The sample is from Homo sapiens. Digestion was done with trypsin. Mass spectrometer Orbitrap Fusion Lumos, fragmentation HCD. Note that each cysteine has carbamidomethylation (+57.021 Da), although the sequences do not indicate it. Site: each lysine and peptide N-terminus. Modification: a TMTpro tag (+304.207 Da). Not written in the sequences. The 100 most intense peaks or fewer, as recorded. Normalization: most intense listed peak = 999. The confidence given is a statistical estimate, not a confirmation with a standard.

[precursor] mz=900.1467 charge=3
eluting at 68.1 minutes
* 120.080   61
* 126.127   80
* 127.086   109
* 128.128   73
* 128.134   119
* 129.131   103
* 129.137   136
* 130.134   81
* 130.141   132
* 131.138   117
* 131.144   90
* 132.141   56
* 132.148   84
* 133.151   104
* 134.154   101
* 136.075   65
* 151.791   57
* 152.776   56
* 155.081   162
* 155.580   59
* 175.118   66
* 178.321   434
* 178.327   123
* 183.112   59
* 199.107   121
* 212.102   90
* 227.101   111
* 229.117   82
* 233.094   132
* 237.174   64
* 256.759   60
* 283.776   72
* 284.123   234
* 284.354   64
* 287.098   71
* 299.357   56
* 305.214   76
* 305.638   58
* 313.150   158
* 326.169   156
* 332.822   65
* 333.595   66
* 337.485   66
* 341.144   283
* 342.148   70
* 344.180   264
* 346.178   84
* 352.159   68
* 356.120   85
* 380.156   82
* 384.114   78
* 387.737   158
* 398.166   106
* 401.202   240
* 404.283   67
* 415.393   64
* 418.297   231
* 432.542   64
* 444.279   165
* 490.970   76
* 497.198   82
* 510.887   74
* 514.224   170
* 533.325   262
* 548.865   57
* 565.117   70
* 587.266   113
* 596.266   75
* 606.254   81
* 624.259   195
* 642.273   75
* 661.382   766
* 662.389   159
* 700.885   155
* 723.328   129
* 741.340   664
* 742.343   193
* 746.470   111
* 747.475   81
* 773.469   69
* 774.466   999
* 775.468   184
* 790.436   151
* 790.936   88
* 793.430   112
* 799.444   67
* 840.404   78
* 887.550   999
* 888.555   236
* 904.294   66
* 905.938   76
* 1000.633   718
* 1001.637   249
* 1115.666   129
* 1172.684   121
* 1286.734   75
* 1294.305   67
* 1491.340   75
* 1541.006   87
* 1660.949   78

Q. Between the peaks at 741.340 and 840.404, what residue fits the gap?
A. The gap equals 99.064 and corresponds to valine (V), which has a residue mass of 99.068.

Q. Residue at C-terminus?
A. Valine, V.

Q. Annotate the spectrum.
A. reporter ion 126.13, internal PG-CO 127.09, reporter ion 128.13, reporter ion 128.13, reporter ion 129.13, reporter ion 129.14, reporter ion 130.13, reporter ion 130.14, reporter ion 131.14, reporter ion 131.14, reporter ion 132.14, reporter ion 132.15, reporter ion 133.15, reporter ion 134.15, internal PG 155.08, internal PE-CO 199.11, internal PGG 212.10, internal PE 227.10, y2-H2O 229.12, internal TM 233.09, internal EGP 284.12, internal N(+0.98)GN 287.10, tag ion 305.21, y3-H2O 326.17, internal PGGE 341.14, internal PGGE isotope 342.15, y3 344.18, internal ITM 346.18, internal PGGEG 398.17, y4 401.20, b1 418.30, b2 533.33, y6 587.27, b3 661.38, b3 isotope 662.39, y8-H2O 723.33, y8 741.34, y8 isotope 742.34, a4 746.47, a4 isotope 747.48, b4 774.47, b4 isotope 775.47, y9 840.40, b5 887.55, b5 isotope 888.56, b6 1000.63, b6 isotope 1001.64, b7 1115.67, b8 1172.68, b9 1286.73

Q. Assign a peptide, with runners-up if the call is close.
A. LDQILLN(+0.98)GNNITMLVPGGEGPEV
Probability: 99%

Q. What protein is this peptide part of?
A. U6 snRNA-associated Sm-like protein LSm5 (LSM5, Q9Y4Y9), residues 69 to 91.

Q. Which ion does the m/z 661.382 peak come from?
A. m/z 661.382 corresponds to b3, i.e. the first 3 residues (LDQ), charge 1+.